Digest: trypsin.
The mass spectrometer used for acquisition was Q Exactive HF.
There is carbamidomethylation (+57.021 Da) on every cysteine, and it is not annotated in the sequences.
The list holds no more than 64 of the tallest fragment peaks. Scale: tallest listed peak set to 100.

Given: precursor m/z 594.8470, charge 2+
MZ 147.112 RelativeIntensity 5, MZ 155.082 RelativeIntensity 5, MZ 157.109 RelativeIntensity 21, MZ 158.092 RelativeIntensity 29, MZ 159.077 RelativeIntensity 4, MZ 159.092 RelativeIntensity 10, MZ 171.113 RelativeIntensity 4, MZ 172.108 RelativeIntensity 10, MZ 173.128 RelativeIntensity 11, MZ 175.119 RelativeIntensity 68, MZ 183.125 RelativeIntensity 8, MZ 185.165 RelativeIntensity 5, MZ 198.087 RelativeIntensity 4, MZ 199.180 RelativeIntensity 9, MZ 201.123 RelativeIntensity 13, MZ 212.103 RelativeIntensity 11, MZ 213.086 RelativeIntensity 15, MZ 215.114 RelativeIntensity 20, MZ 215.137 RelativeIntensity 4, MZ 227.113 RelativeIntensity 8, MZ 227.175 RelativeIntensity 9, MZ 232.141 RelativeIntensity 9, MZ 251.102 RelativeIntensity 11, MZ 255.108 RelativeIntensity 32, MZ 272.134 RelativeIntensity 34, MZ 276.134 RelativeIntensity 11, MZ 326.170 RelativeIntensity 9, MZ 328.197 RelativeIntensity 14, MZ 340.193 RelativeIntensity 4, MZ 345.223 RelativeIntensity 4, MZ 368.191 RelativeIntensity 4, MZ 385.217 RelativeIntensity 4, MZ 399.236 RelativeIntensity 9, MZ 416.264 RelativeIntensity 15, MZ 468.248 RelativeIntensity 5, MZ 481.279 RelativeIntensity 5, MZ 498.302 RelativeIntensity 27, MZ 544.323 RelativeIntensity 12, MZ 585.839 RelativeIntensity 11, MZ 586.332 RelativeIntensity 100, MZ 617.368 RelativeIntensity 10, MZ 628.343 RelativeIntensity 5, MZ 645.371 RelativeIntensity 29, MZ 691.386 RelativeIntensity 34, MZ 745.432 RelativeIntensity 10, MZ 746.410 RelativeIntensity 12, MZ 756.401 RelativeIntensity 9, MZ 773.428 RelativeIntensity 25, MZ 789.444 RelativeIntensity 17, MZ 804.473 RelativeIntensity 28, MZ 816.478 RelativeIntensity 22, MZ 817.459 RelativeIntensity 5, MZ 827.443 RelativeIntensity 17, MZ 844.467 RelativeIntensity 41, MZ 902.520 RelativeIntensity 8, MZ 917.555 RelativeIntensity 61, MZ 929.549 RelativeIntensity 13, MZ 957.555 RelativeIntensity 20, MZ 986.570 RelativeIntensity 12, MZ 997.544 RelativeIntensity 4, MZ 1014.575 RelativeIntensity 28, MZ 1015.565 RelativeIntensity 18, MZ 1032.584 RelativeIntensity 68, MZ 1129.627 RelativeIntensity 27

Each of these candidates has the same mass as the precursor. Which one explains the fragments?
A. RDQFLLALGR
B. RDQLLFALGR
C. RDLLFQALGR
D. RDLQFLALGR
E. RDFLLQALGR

C; RDLLFQALGR. Matched b and y ions per candidate: 11 for A, 11 for B, 17 for C, 13 for D and 13 for E.

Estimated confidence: firm, 99%
Ion assignments: y1+ = 175.119 | y2+ = 232.141 | y3+ = 345.223 | y4+ = 416.264 | y5+ = 544.323 | y6+ = 691.386 | y7+ = 804.473 | y8+ = 917.555 | y9+ = 1032.584 | b2+ = 272.134 | b3+ = 385.217 | b4+ = 498.302 | b5+ = 645.371 | b6+ = 773.428 | b7+ = 844.467 | b8+ = 957.555 | b9+ = 1014.575 | y1-H2O+ = 157.109 | y1-NH3+ = 158.092 | y2-NH3+ = 215.114 | y3-NH3+ = 328.197 | y4-NH3+ = 399.236 | y9-NH3+ = 1015.565 | b2-NH3+ = 255.108 | b3-NH3+ = 368.191 | b4-NH3+ = 481.279 | b5-NH3+ = 628.343 | b6-NH3+ = 756.401 | b7-NH3+ = 827.443 | b9-NH3+ = 997.544 | a6+ = 745.432 | prec-H2O++ = 585.839 | prec-NH3++ = 586.332 | LG internal = 171.113 | LL-CO internal = 199.180 | LL internal = 227.175 | FQ internal = 276.134